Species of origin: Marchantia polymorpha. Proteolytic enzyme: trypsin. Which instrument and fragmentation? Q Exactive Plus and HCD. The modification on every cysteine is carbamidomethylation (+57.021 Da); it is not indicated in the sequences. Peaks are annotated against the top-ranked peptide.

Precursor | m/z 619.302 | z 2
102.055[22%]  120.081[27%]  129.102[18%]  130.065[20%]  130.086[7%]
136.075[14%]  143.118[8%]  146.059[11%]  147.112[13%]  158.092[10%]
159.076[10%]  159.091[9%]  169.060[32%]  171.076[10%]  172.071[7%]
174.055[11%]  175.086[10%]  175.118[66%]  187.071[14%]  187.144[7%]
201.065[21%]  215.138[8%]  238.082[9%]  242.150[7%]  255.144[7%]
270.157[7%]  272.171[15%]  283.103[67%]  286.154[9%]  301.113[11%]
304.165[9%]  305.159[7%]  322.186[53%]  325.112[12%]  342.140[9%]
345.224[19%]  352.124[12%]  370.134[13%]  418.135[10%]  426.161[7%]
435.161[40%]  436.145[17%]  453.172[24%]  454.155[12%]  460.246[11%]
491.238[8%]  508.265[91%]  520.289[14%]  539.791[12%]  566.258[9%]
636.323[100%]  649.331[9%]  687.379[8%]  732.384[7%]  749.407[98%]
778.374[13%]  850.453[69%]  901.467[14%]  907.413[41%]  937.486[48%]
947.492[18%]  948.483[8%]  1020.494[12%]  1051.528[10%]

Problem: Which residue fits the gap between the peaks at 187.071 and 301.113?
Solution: The residue mass of asparagine (N) is 114.043, which matches the gap of 114.042.

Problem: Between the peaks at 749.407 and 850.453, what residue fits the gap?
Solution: Taking the difference yields 101.046, in agreement with threonine (T), residue mass 101.048.

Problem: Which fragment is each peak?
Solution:
| m/z | ion |
|---|---|
| 102.055 | a1 |
| 120.081 | Imm-F |
| 158.092 | y1-17 |
| 159.076 | a2 |
| 159.091 | Imm-W |
| 169.060 | b2-18 |
| 172.071 | internal GN |
| 175.118 | y1 |
| 187.071 | b2 |
| 187.144 | internal TL-28 |
| 215.138 | internal TL |
| 242.150 | internal LQ |
| 283.103 | b3-18 |
| 301.113 | b3 |
| 305.159 | y2-17 |
| 322.186 | y2 |
| 370.134 | b4-18 |
| 460.246 | y7-18^2+ |
| 491.238 | y3-17 |
| 508.265 | y3 |
| 636.323 | y4 |
| 732.384 | y5-17 |
| 749.407 | y5 |
| 850.453 | y6 |
| 937.486 | y7 |
| 1051.528 | y8 |

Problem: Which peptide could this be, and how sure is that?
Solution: {"EGNSTLQWFR": 0.99}

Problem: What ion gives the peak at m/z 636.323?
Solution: The ion observed at m/z 636.323 is y4. It represents the last 4 residues (QWFR), charge 1+.

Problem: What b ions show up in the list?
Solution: b2 and b3.

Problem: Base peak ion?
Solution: The signal at m/z 636.323 corresponds to y4, namely the last 4 residues (QWFR), charge 1+.